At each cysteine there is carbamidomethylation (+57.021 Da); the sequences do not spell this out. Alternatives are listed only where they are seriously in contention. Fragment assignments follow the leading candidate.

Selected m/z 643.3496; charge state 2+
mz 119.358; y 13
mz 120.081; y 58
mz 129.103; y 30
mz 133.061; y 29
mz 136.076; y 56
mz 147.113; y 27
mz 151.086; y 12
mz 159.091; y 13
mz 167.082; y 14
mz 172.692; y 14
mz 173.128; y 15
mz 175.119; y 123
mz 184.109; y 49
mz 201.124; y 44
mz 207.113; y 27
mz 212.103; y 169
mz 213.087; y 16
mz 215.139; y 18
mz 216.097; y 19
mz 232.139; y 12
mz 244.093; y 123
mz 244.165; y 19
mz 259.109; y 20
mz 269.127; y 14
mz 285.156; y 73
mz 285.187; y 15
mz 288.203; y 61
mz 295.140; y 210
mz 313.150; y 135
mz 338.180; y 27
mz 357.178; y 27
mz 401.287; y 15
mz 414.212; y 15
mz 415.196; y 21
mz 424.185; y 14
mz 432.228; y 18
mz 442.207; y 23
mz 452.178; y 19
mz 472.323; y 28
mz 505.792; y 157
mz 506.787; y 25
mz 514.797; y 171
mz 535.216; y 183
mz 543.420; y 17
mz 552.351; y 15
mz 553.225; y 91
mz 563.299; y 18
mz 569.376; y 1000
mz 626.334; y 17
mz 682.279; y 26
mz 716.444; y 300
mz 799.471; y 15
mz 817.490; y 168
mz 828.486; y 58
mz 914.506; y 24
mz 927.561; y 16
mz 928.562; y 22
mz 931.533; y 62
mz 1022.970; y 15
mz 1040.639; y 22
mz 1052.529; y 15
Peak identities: 569.376 (y5), 716.444 (y6), 295.140 (PNT-H2O internal), 514.797 (y9 2+), 212.103 (PN internal), 817.490 (y7), 505.792 (y9-H2O 2+), 313.150 (PNT internal), 175.119 (y1), 553.225 (b5-NH3), 931.533 (y8), 288.203 (y2), 120.081 (imm(F)), 184.109 (PN-CO internal), 472.323 (y4), 914.506 (y8-NH3), 216.097 (NT internal), 452.178 (b4-NH3), 552.351 (y5-NH3), 401.287 (y3)
Candidates:
1. QEPNTFPAILR [near certain]
Elemental formula: C58H92N16O17
Monoisotopic mass: 1284.6826 Da
Error: +1.6 ppm
Bonds covered: 9 of 10
Protein match: N-acetylglucosamine-6-sulfatase (GNS, P15586)
Position in protein: 127-137
Residues whose order the peaks leave open: Q1-E2

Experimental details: The sample was obtained from Homo sapiens. Sample conditions: run type: fraction series; strain: Hep3B; material: cells; health: hepatocellular carcinoma; method: Q Exactive, data-dependent LC-MS/MS; fraction: fraction 8. For these spectra the fragmentation method was HCD.